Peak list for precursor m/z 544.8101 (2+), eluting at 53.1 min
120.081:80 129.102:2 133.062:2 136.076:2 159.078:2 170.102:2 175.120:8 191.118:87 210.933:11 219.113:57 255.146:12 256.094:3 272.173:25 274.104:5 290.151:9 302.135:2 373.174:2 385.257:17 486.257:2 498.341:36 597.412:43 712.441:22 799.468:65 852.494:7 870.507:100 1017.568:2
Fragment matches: 175.120 (y1), 272.173 (y2), 385.257 (y3), 498.341 (y4), 597.412 (y5), 712.441 (y6), 799.468 (y7), 870.507 (y8), 1017.568 (y9), 219.113 (b2), 290.151 (b3), 255.146 (y2-NH3), 852.494 (y8-H2O), 191.118 (a2), 159.078 (internal-AS), 256.094 (internal-ASD-H2O), 274.104 (internal-ASD), 302.135 (internal-SDV), 373.174 (internal-ASDV), 120.081 (imm(F))
ID: AFASDVLLPR [99%]
Elemental formula: C50H81N13O14
Error: +2.8 ppm
Explained intensity: 96%
Bonds covered: 9 of 9
Source protein: glutaryl-CoA dehydrogenase (ETF) (BruAb1_1091, Q57D52)
Measured neutral mass: 1087.606 Da

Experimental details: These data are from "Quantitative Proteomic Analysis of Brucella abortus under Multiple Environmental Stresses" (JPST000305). Sample: Brucella abortus. Recorded for this sample: strain: 104-M; material: cells. Cleaved with trypsin. Instrument used: Q Exactive.